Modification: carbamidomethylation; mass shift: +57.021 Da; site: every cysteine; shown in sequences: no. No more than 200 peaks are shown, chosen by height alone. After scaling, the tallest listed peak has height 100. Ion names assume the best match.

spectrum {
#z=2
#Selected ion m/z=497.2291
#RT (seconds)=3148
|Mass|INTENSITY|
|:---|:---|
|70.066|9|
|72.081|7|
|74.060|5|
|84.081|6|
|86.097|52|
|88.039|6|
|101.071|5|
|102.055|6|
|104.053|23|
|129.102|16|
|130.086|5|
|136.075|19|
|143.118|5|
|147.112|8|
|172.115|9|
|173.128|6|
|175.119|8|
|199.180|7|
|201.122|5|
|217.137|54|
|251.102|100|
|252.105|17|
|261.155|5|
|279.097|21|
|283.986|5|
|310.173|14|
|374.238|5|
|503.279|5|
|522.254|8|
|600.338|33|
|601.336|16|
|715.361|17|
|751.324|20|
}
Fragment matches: 147.112 = y1; 261.155 = y2; 374.238 = y3; 503.279 = y4; 600.338 = y5; 715.361 = y6; 279.097 = b2; 129.102 = y1-H2O; 130.086 = y1-NH3; 88.039 = a1; 251.102 = a2; 70.066 = immonium P; 84.081 = immonium K-NH3; 86.097 = immonium L/I; 102.055 = immonium E; 136.075 = immonium Y; 252.105 = a2+i; 601.336 = y5+i
Rank 1: DYDPELNK
Est. probability: 99%
Not ruled out: nothing close
Precursor error: -1.5 ppm

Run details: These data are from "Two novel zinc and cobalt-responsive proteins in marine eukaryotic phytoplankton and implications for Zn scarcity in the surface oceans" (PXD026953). Recorded for this sample: organism: Thalassiosira pseudonana; strain: CCMP1335; material: whole cells; treatment: zinc added (no cobalt); time: log phase; medium: EDTA-buffered trace metal seawater medium. The proteins underwent trypsin digestion. Measurements were performed with Q Exactive as the instrument.